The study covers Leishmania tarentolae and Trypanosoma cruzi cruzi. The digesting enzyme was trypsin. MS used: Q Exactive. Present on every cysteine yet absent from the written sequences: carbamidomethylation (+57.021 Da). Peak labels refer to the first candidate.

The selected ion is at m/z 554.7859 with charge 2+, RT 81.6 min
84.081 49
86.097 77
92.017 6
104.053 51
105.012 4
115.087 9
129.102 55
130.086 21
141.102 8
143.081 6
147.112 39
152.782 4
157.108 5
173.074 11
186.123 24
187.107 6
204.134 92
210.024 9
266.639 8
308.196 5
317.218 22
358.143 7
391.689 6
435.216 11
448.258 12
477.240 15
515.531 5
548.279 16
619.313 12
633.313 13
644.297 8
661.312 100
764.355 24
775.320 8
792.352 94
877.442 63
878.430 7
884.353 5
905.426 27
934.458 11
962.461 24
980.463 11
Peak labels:
147.112 → y1
204.134 → y2
317.218 → y3
448.258 → y4
435.216 → b3
266.639 → b4++
661.312 → b5
792.352 → b6
905.426 → b7
962.461 → b8
129.102 → y1-H2O
130.086 → y1-NH3
186.123 → y2-H2O
187.107 → y2-NH3
934.458 → y8-H2O
775.320 → b6-NH3
633.313 → a5
764.355 → a6
877.442 → a7
358.143 → internal-PEM
84.081 → immonium K-NH3
86.097 → immonium L/I
104.053 → immonium M
Suggested sequence: RMFPEMIGK
Chance of being right: 99%
PTMs: none
Elemental formula: C49H81N13O12S2
Calculated monoisotopic mass: 1107.5569 Da
Explained intensity: 84%
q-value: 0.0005
Residues whose order the peaks leave open: R1-F3